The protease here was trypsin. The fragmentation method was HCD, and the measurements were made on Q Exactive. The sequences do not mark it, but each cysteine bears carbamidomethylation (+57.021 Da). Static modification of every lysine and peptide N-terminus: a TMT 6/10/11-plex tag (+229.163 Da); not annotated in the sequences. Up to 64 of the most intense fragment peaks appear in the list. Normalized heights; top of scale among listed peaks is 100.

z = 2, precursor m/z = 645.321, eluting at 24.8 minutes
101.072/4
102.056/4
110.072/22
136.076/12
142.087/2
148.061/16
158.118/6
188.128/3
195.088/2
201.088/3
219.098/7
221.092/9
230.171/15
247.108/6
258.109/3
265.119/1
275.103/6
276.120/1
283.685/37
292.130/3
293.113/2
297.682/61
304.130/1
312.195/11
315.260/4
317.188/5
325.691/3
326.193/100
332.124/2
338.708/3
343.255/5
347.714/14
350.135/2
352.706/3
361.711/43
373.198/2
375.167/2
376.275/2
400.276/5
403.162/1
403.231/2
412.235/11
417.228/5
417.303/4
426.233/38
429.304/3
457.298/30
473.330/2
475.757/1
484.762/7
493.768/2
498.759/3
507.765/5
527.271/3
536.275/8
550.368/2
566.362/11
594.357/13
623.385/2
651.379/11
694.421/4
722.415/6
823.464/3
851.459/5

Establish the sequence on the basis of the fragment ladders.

Neutral precursor mass: 1288.627 Da, from m/z 645.321 at charge 2+.

Start at 19.018 (water plus a proton) and follow the y series from the C-terminus:
y1 148.061: +129.043 = E
y2 219.098: +71.037 = A
y3 276.120: +57.022 = G
Last y ion to MH+: 1013.51 = an unresolved gap

b ions, from the N-terminus, starting at a proton (1.007):
b1 343.255: +342.248 = L/I with the terminal +229.16
b2 400.276: +57.021 = G
b3 457.298: +57.022 = G
b4 594.357: +137.059 = H
b5 651.379: +57.022 = G
b6 722.415: +71.036 = A
b7 851.459: +129.044 = E

From b 851.459, y 276.120 and the neutral mass: 163.06 = Y

Peptide match IGGHGAEYGAE; calc. mass 1288.625 Da. These steps cannot tell L from I.

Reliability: secure, 99%
Peaks accounted for: b5^2 (326.193), b6^2 (361.711), b7^2 (426.233), b3 (457.298), H immonium (110.072), y1 (148.061), tag ion (230.171), b4 (594.357), Y immonium (136.076), b5 (651.379), a4 (566.362), internal-YG (221.092), b9^2 (536.275), y2 (219.098), internal-EY-H2O (275.103), b6 (722.415), b2 (400.276), b7 (851.459), b1 (343.255), b7-H2O^2 (417.228), b5-H2O^2 (317.188), b8^2 (507.765), a6 (694.421), a1 (315.260), E immonium (102.056), b9-H2O^2 (527.271), b8-H2O^2 (498.759), b6-H2O^2 (352.706), internal-YGA (292.130), y3-H2O (258.109), a7 (823.464), a3 (429.304), y2-H2O (201.088), internal-EYG-H2O (332.124), internal-EYG (350.135), a5 (623.385), internal-GH (195.088), internal-EY (293.113), y3 (276.120), internal-EY-CO (265.119)